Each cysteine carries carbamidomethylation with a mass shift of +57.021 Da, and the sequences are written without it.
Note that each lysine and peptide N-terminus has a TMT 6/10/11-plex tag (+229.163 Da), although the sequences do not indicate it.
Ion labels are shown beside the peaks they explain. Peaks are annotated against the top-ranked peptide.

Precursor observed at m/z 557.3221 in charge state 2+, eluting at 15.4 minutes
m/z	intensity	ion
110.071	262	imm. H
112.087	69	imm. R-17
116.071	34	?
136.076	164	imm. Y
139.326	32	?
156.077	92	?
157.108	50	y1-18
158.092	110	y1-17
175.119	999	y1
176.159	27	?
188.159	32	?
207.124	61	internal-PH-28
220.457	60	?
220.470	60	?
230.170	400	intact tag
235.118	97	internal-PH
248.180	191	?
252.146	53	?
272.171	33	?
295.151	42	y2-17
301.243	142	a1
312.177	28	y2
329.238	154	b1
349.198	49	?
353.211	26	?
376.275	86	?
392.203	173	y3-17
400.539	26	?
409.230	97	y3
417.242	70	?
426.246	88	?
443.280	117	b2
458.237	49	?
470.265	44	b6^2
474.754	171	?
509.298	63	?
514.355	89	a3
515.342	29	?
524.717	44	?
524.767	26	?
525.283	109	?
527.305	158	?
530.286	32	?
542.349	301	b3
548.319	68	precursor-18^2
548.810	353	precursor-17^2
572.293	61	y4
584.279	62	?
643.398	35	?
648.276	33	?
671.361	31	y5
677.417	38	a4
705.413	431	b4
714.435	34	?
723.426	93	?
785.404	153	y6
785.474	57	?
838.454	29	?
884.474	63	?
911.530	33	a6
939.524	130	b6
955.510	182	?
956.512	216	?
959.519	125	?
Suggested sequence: VNVYPHR
Estimated confidence: 99%
Alternatives: none
Bonds covered: 6 of 6; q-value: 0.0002; Organism: Oceanidesulfovibrio marinus; Order taken from the database: none

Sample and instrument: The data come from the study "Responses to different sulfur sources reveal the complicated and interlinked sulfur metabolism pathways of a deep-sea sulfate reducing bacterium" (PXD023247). Sample organism: Oceanidesulfovibrio marinus. The proteins had been digested by trypsin. Peptides were fragmented with HCD and the spectra were recorded on Q Exactive Plus.